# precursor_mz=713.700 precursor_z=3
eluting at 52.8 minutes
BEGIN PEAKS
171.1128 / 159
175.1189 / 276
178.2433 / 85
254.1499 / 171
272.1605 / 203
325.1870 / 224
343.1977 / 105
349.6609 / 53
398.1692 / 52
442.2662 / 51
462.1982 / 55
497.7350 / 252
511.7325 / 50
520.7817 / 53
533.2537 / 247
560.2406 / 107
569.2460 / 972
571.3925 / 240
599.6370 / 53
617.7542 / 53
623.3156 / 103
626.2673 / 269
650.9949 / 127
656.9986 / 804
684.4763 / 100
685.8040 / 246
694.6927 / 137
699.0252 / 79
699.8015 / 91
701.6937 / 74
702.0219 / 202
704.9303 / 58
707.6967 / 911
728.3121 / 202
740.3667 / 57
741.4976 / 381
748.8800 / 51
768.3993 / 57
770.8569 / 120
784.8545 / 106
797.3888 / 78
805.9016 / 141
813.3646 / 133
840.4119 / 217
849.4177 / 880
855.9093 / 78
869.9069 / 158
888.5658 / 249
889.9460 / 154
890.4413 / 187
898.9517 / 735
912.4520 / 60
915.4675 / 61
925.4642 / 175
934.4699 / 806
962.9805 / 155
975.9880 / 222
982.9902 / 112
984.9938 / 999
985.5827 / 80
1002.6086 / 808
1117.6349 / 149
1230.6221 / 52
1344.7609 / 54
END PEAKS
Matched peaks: none
Candidates, best first: unassigned
Precursor neutral mass: 2138.078 Da

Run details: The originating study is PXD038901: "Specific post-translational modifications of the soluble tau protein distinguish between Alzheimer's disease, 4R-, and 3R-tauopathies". Organism(s): Homo sapiens. The study asks whether post-translational modifications of soluble and aggregated tau distinguish Alzheimer's disease, 4R-tauopathies and 3R-tauopathies. Post mortem cortex from Alzheimer's disease, corticobasal degeneration, Pick's disease, frontotemporal lobar degeneration and non-demented control donors was split into sarkosyl-soluble and sarkosyl-insoluble fractions. These were analysed by untargeted and targeted LC-MS/MS. The sample: material: post mortem brain cortex. The enzyme used for digestion was trypsin. Instrument used: Orbitrap Fusion Lumos. Fragmentation used: HCD.